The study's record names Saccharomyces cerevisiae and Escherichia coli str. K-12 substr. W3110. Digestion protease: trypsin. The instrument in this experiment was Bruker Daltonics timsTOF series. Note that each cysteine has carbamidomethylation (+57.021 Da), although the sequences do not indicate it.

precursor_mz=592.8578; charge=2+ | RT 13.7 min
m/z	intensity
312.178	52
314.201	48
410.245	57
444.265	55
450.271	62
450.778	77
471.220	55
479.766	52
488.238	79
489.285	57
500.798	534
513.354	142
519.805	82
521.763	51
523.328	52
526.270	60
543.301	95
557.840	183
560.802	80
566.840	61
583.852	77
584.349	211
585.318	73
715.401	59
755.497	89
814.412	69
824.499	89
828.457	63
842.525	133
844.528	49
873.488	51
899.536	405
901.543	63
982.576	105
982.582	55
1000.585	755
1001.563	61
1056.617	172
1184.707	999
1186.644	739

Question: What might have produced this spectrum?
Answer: AITGSNKRPLK
How sure: high

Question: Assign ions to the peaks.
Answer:
  450.271 y8++
  500.798 y9++
  513.354 y4
  519.805 b10++
  526.270 b6-H2O
  583.852 precursor-H2O++
  584.349 precursor-NH3++
  755.497 y6
  824.499 y7-H2O
  828.457 b8
  842.525 y7
  899.536 y8
  982.576 y9-H2O
  1000.585 y9
  1184.707 precursor

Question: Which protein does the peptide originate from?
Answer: DNA-directed RNA polymerase subunit beta' (rpoC, P0A8T8, Escherichia coli), residues 315 to 325.

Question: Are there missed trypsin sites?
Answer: 1, namely after K7.

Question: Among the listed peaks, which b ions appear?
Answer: b8 and b10.

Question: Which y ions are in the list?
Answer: y4, y6, y7, y8 and y9.